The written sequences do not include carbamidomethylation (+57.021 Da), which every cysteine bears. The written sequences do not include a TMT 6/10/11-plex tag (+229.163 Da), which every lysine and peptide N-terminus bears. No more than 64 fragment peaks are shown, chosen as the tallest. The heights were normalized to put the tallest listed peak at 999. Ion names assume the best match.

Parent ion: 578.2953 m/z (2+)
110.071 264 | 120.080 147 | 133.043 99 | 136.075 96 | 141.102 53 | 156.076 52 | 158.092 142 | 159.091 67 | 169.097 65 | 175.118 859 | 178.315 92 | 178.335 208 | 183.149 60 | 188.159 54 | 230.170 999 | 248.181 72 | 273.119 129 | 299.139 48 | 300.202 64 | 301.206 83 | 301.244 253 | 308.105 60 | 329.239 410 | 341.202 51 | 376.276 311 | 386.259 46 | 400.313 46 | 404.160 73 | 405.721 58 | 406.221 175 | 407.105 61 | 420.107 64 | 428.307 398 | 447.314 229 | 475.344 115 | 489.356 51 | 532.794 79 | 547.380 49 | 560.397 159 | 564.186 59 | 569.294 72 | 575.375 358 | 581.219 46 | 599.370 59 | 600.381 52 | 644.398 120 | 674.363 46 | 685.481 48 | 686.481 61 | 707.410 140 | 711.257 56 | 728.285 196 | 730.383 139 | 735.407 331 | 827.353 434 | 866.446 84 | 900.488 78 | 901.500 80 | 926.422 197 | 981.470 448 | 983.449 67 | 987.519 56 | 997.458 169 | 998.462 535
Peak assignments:
m/z 175.118: y1+
m/z 581.219: y4+
m/z 728.285: y5+
m/z 827.353: y6+
m/z 329.239: b1+
m/z 428.307: b2+
m/z 575.375: b3+
m/z 735.407: b4+
m/z 866.446: b5+
m/z 981.470: b6+
m/z 158.092: y1-NH3+
m/z 273.119: y2-NH3+
m/z 404.160: y3-NH3+
m/z 564.186: y4-NH3+
m/z 711.257: y5-NH3+
m/z 301.244: a1+
m/z 400.313: a2+
m/z 547.380: a3+
m/z 707.410: a4+
m/z 569.294: p-H2O++
m/z 308.105: int(FC)
m/z 407.105: int(CMD)
m/z 120.080: F immonium
m/z 133.043: C(cam) immonium
m/z 230.170: cleaved tag
Top hit: VVFCMDR [0.99]
PTMs: only the fixed ones
Error: -1.6 ppm
Cleavages seen: 6 of 6
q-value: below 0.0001
Neutral mass: 1154.576 Da
Stretches of unproven order: none

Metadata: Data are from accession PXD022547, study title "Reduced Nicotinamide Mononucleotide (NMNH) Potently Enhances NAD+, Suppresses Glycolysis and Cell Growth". The material is from Homo sapiens. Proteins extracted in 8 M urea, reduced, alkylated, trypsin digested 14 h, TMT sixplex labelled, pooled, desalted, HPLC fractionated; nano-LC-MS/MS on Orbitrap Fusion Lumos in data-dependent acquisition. Proteolysis was carried out with trypsin. Spectra were acquired by HCD fragmentation; the instrument was Orbitrap Fusion Lumos.